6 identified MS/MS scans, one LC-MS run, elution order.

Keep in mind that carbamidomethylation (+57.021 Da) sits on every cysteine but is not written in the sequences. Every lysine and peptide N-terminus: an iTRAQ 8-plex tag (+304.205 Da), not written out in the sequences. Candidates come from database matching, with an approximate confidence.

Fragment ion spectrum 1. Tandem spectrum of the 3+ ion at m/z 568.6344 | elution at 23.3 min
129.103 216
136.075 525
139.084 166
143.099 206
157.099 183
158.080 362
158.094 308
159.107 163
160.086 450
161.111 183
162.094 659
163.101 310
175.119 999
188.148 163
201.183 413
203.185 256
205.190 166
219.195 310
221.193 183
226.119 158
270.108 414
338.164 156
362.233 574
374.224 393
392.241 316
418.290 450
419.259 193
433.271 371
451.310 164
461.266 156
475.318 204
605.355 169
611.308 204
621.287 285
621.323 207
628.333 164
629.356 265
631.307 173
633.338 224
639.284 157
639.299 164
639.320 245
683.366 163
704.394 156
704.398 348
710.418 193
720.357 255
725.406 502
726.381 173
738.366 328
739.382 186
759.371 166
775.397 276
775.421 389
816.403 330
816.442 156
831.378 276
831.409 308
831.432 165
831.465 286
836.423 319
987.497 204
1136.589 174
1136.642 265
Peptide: QAEAALGGAAADAQR (firm, 99%)
Error: -5.4 ppm
Bonds covered: 7 of 14
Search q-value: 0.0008
Order not fixed by the main ion series: A2-A4, G8-A9, A10-Q14
Ion assignments: 175.119 [y1], 631.307 [y6], 759.371 [y8], 816.403 [y9], 433.271 [b1], 704.394 [b4], 775.421 [b5], 158.094 [y1-NH3], 605.355 [a3]

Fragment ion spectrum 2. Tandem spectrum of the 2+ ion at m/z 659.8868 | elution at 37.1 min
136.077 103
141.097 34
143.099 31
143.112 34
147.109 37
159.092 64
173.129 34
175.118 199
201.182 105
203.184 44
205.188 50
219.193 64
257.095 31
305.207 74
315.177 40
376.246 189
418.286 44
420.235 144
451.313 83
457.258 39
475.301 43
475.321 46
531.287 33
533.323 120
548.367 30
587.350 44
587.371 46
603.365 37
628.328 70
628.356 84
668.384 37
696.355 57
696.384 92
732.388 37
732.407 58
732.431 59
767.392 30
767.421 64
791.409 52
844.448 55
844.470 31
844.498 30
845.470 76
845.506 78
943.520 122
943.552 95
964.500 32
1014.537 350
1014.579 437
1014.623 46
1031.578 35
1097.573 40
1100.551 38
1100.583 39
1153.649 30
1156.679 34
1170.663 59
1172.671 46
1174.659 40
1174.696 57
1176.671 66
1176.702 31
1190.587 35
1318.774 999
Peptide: AVQELWLR (firm, 99%)
Error: -9.2 ppm
Bonds covered: 7 of 7
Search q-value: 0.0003
Order not fixed by the main ion series: none
Ion assignments: 175.118 [y1], 587.371 [y4], 844.470 [y6], 943.520 [y7], 376.246 [b1], 475.321 [b2], 603.365 [b3], 732.431 [b4], 845.506 [b5], 1031.578 [b6], 457.258 [y3-NH3], 1014.537 [b6-NH3], 1318.774 [precursor], 159.092 [imm W]

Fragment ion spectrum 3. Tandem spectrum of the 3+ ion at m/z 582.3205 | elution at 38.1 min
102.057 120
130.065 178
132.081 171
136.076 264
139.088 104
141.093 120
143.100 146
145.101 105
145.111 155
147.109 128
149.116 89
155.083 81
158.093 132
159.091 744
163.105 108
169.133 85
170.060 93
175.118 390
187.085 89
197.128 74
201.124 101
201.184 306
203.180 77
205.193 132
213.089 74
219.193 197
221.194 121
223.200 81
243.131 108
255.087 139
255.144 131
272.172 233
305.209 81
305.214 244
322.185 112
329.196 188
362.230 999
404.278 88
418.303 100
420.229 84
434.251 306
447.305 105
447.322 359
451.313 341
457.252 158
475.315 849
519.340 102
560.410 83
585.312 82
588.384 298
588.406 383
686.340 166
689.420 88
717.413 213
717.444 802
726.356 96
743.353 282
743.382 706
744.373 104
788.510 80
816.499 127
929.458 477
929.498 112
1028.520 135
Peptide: GILEVWGTQQGPR (firm, 99%)
Error: -10.2 ppm
Bonds covered: 11 of 12
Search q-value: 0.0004
Order not fixed by the main ion series: G7-T8
Ion assignments: 175.118 [y1], 272.172 [y2], 329.196 [y3], 457.252 [y4], 585.312 [y5], 743.382 [y7], 929.458 [y8], 1028.520 [y9], 362.230 [b1], 475.315 [b2], 588.406 [b3], 717.444 [b4], 816.499 [b5], 158.093 [y1-NH3], 255.144 [y2-NH3], 726.356 [y7-NH3], 447.322 [a2], 560.410 [a3], 159.091 [imm W], 305.214 [cleaved tag]

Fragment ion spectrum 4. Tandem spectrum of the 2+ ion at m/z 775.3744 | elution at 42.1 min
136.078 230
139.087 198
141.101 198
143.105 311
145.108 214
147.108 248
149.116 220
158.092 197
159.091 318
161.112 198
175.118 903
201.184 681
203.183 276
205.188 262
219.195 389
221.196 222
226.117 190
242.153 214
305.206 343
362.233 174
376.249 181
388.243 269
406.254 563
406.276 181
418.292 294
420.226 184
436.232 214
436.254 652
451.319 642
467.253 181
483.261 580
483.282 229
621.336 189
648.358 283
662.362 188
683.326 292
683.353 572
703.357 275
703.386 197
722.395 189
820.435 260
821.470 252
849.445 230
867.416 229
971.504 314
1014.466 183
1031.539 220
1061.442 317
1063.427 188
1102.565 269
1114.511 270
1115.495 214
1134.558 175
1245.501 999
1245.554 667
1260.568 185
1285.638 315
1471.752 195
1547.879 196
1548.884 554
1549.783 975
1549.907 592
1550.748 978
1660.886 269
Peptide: MANMDFVFDR (good, 90%)
Error: -1.9 ppm
Bonds covered: 5 of 9
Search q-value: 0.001
Order not fixed by the main ion series: A2-N3, M4-D5, V7-D9
Ion assignments: 175.118 [y1], 683.353 [y5], 1114.511 [y9], 436.254 [b1], 621.336 [b3], 867.416 [b5], 1014.466 [b6], 158.092 [y1-NH3]

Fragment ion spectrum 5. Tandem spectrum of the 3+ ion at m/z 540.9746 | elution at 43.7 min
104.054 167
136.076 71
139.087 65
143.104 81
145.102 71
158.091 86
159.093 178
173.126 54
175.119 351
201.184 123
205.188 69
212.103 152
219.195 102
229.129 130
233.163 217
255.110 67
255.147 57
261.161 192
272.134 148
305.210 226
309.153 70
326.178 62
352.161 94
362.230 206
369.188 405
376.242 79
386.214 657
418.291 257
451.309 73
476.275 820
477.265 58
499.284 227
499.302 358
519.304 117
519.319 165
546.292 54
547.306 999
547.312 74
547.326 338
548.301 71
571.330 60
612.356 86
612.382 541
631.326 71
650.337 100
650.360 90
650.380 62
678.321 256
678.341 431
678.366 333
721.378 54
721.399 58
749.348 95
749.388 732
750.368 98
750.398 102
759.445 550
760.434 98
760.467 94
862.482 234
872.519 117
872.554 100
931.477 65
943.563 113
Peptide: GNAMALFILPNR (firm, 99%)
Error: -6.4 ppm
Bonds covered: 10 of 11
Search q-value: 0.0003
Order not fixed by the main ion series: P10-N11
Ion assignments: 175.119 [y1], 386.214 [y3], 499.302 [y4], 612.382 [y5], 759.445 [y6], 872.519 [y7], 943.563 [y8], 362.230 [b1], 476.275 [b2], 547.312 [b3], 678.366 [b4], 749.388 [b5], 862.482 [b6], 158.091 [y1-NH3], 272.134 [y2-NH3], 369.188 [y3-NH3], 519.319 [a3], 650.360 [a4], 721.399 [a5], 212.103 [int. PN], 233.163 [int. LF-CO], 261.161 [int. LF], 104.054 [imm M], 305.210 [cleaved tag], 750.398 [b5 isotope]

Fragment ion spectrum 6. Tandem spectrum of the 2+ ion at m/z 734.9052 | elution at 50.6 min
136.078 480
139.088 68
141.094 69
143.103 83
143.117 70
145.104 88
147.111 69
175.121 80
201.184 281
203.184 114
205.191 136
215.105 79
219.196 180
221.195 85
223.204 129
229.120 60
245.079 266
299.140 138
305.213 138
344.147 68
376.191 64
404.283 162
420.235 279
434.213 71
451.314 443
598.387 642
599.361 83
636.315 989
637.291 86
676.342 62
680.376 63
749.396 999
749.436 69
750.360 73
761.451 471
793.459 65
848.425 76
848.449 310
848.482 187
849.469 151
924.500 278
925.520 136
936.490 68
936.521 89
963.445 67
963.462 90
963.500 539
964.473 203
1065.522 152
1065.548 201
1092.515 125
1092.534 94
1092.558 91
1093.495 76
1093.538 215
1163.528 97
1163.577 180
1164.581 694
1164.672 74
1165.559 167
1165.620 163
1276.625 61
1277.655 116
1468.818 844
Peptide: VEFILEQMR (good, 90%)
Error: -7.1 ppm
Bonds covered: 5 of 8
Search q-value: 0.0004
Order not fixed by the main ion series: F3-I4, L5-E6, Q7-M8
Ion assignments: 175.121 [y1], 434.213 [y3], 676.342 [y5], 936.490 [y7], 1065.548 [y8], 404.283 [b1], 1277.655 [b8-NH3], 1468.818 [precursor], 305.213 [cleaved tag]
Probably mixed in: DTDIVDEAIYYFK (3+), giving 598.387 [y2], 636.315 [b3], 749.396 [b4], 761.451 [y3], 963.500 [b6], 1092.534 [b7], 1163.577 [b8]

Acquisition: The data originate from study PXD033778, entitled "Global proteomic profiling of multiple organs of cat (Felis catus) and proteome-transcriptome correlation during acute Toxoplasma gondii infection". Sampled organism(s): Felis catus. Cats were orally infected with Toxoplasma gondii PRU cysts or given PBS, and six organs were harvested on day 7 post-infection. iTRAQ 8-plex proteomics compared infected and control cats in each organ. The sample: time: 7 days post-infection. Enzymatic digestion was performed using trypsin. Instrument | TripleTOF 5600.